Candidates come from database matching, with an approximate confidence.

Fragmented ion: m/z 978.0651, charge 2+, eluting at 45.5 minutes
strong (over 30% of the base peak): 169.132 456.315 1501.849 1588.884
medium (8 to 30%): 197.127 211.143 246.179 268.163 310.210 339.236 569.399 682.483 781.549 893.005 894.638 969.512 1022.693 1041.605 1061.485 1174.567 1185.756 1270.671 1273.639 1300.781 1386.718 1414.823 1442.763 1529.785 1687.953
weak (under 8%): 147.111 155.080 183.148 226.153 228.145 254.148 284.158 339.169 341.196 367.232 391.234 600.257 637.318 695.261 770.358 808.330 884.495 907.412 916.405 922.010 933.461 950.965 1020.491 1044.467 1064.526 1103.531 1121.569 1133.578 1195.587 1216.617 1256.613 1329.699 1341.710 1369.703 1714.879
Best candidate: LGPVSSNDYQIVLLPLVK
Probability correct: 99%
Elemental formula: C91H151N21O26 | Calculated mass: 1954.1139 Da | Matched intensity: 78% | Order not fixed by the main ion series: L1-G2, P15-L16
Ions assigned: 456.315 [y4] | 1588.884 [y14] | 1501.849 [y13] | 169.132 [int. PV-CO] | 893.005 [y16²⁺] | 569.399 [y5] | 781.549 [y7] | 682.483 [y6] | 339.236 [a4] | 1414.823 [y12] | 1185.756 [y10] | 211.143 [int. LP] | 1022.693 [y9] | 1273.639 [b12] | 894.638 [y8] | 1300.781 [y11] | 1386.718 [b13] | 268.163 [b3] | 246.179 [y2] | 1174.567 [b11] | 1061.485 [b10] | 310.210 [int. PLV] | 1687.953 [y15] | 197.127 [int. PV] | 183.148 [int. LP-CO] | 155.080 [int. GP] | 254.148 [int. GPV] | 284.158 [int. PVS] | 367.232 [b4] | 1256.613 [b12-NH3] | 600.257 [int. PVSSND] | 770.358 [b8] | 884.495 [y16-NH3²⁺] | 147.111 [y1] | 916.405 [b9-NH3] | 1369.703 [b13-NH3]

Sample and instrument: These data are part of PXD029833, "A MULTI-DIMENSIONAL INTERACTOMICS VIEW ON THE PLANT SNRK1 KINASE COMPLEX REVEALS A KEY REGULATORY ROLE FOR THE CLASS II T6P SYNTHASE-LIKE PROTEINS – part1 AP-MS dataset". Sample organism: Arabidopsis thaliana. Protein digestion was performed with trypsin.